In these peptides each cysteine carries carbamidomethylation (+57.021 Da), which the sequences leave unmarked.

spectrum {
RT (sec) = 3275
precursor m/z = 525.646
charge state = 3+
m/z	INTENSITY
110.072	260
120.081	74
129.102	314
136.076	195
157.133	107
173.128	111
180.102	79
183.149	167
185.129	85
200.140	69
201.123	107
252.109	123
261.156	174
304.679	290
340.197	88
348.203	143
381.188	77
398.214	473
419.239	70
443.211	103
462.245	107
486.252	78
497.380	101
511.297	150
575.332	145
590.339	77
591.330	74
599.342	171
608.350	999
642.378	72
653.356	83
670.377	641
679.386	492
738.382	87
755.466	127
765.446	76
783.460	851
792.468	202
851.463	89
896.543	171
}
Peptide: KVEELALLAPLHNK
Estimated confidence: very strong
Formula: C72H123N19O20; Monoisotopic mass: 1573.9192 Da
Annotation: 110.072 -> Imm-H, 129.102 -> y1-18, 157.133 -> LA-28 internal, 185.129 -> LA internal, 252.109 -> HN internal, 261.156 -> y2, 304.679 -> y5^2, 340.197 -> y6^2, 348.203 -> PLH internal, 381.188 -> y3-17, 398.214 -> y3, 419.239 -> APLH internal, 443.211 -> EELA internal, 462.245 -> PLHN internal, 486.252 -> b4, 511.297 -> y4, 591.330 -> y5-17, 599.342 -> b5, 608.350 -> y5, 642.378 -> a6, 670.377 -> b6, 679.386 -> y6, 755.466 -> a7, 765.446 -> b7-18, 783.460 -> b7, 792.468 -> y7, 896.543 -> b8

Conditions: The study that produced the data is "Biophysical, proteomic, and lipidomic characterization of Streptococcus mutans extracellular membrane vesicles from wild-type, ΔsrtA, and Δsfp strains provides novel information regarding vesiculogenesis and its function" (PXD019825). The sample was obtained from Streptococcus mutans serotype C. The peptides come from proteins digested with trypsin. The peptides were measured on Q Exactive HF.